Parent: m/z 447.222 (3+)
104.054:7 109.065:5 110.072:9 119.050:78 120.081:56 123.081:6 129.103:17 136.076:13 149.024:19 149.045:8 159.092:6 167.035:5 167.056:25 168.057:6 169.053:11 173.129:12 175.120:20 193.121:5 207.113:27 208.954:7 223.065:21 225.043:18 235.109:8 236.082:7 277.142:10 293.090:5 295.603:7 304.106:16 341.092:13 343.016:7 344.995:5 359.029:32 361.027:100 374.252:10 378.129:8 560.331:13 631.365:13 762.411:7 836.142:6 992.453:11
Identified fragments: {"y1": 175.120, "y3": 374.252, "y4": 560.331, "y5": 631.365, "y6": 762.411, "y8": 992.453, "a2": 173.129, "int(FDD)": 378.129, "Imm-M": 104.054, "Imm-F": 120.081, "Imm-W": 159.092}
Top candidate: LSFDDMAWAKR
Chance of being right: 99%
Modifications: none
Chemical formula: C60H90N16O17S
Backbone bonds with an ion: 6 of 10
Source protein: Penicillin-binding protein 1A (mrcA, A0A0K2GID9)
Protein positions: 386-396
Organism: Nitrospira moscoviensis
Order not shown by the fragments: L1-F3, A9-K10

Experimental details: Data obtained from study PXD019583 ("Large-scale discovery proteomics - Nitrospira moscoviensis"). The sample was taken from Nitrospira moscoviensis. Recorded for this sample: strain: M-1; genome: NZ_CP011801.1; material: cells; medium: NOB mineral salts medium with nitrite; setting: membrane bioreactor, steady state; extract: membrane protein fraction (DDM solubilised). Proteins were digested with trypsin. The spectra were recorded on Q Exactive.